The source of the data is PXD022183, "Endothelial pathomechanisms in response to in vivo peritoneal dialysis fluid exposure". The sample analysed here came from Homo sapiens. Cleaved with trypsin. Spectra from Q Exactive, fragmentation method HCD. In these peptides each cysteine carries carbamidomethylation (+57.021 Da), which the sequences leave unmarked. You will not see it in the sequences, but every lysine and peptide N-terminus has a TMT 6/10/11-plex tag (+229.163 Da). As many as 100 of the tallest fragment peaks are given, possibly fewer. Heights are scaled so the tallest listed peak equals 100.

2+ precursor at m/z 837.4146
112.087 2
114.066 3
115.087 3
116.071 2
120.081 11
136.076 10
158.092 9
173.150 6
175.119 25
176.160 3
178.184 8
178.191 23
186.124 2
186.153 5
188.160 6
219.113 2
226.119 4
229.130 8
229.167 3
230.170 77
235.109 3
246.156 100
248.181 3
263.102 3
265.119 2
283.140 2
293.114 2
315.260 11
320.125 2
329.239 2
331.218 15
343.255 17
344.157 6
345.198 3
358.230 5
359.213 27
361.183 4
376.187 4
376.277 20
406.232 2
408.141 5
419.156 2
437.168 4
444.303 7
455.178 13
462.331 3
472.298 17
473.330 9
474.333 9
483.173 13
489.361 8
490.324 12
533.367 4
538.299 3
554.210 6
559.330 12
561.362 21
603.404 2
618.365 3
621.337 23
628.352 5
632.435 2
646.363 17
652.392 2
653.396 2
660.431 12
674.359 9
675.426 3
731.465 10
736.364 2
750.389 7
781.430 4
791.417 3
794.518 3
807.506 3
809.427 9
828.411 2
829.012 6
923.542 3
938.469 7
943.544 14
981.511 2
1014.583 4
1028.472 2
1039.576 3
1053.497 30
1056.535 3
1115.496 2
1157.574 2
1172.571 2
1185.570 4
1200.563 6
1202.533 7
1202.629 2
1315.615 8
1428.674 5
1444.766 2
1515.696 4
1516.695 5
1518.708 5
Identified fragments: {"y1 +R": 175.12, "y2 +A": 246.16, "y3 +D": 361.18, "y5 +FL": 621.34, "y6 +D": 736.36, "y8 +YE": 1028.47, "y9 +S": 1115.50, "y10 +S": 1202.53, "y11 +L": 1315.62, "b1 +E": 359.21, "b2 +L": 472.30, "b3 +S": 559.33, "b4 +S": 646.36, "b5 +Y": 809.43, "b6 +E": 938.47, "b7 +D": 1053.50, "b8 +F": 1200.56, "b10 +LD": 1428.67, "y1-17": 158.09, "y2-17": 229.13, "y3-17": 344.16, "b4-18": 628.35, "b5-18": 791.42, "a1": 331.22, "a2": 444.30, "a4": 618.37, "a5": 781.43, "a8": 1172.57, "parent-18(2+)": 828.41, "DF-28 internal": 235.11, "DF internal": 263.10, "YE-28 internal": 265.12, "YE internal": 293.11, "DFL internal": 376.19, "YED internal": 408.14, "immonium R-17": 112.09, "immonium F": 120.08, "immonium Y": 136.08, "cleaved tag": 230.17}
ID: ELSSYEDFLDAR, probability 0.99
Modified residues: only the fixed ones
Calculated mass: 1672.8147 Da
Precursor mass error: -0.0 ppm
Explained intensity: 58%
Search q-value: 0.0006
Source protein: Leucyl-cystinyl aminopeptidase (LNPEP, Q9UIQ6)
Residues: 504-515
Species: Homo sapiens
Measured neutral mass: 1672.815 Da